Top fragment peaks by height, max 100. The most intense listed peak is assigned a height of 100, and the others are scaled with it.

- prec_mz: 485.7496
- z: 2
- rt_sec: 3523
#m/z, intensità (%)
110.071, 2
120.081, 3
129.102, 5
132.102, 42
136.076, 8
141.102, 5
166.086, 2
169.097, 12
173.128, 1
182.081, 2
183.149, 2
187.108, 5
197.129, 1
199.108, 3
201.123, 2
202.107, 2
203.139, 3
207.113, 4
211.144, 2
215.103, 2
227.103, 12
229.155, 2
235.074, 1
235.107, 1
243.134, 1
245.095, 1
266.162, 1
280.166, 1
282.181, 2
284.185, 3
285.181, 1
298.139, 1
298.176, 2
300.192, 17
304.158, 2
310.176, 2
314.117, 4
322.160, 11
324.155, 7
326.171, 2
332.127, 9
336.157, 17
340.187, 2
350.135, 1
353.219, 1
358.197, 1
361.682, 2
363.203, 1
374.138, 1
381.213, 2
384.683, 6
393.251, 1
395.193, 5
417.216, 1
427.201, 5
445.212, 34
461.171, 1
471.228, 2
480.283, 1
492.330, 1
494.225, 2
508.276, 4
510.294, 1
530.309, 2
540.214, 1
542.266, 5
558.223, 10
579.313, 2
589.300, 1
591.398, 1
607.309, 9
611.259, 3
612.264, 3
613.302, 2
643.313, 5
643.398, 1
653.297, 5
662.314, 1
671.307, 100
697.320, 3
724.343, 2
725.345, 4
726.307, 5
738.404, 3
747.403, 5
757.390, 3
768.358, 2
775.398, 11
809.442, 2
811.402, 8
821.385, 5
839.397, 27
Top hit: LPSM(ox)PEPAL (prob. 95%)
Mods: oxidation on M4
Chemical formula: C43H71N9O14S
Theoretical neutral mass: 969.4841 Da
Precursor mass error: +0.5 ppm
Share of listed intensity explained: 71%
Bond coverage: 7 of 8
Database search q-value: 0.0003
Taxon: Homo sapiens
Precursor neutral mass: 969.485 Da
Peak labels: 132.10 = y(1) | 141.10 = int PA-CO | 169.10 = int PA | 183.15 = a(2) | 199.11 = int PE-CO | 203.14 = y(2) | 211.14 = b(2) | 227.10 = int PE | 235.07 = int SM(ox) | 245.10 = int M(ox)P | 280.17 = b(3)-H2O | 282.18 = y(3)-H2O | 298.14 = int EPA | 298.18 = b(3) | 300.19 = y(3) | 314.12 = int PSM(ox)-H2O | 324.16 = int PEP | 332.13 = int PSM(ox) | 374.14 = int M(ox)PE | 381.21 = b(4)-CH4SO | 395.19 = int PEPA | 417.22 = a(4) | 427.20 = b(4)-H2O | 445.21 = b(4) | 461.17 = int SM(ox)PE | 508.28 = y(5)-H2O | 542.27 = b(5) | 558.22 = int PSM(ox)PE | 607.31 = b(6)-CH4SO | 643.31 = a(6) | 653.30 = b(6)-H2O | 671.31 = b(6) | 768.36 = b(7) | 775.40 = b(8)-CH4SO | 811.40 = a(8) | 821.39 = b(8)-H2O | 839.40 = b(8)

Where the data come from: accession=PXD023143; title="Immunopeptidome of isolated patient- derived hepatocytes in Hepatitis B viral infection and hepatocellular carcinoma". Sample: Homo sapiens. The sample: extract: HLA-I bound peptides (immunoprecipitation). The analysis was done without digesting the sample with a protease. Fragmentation was carried out by HCD, with Orbitrap Fusion Lumos as the instrument.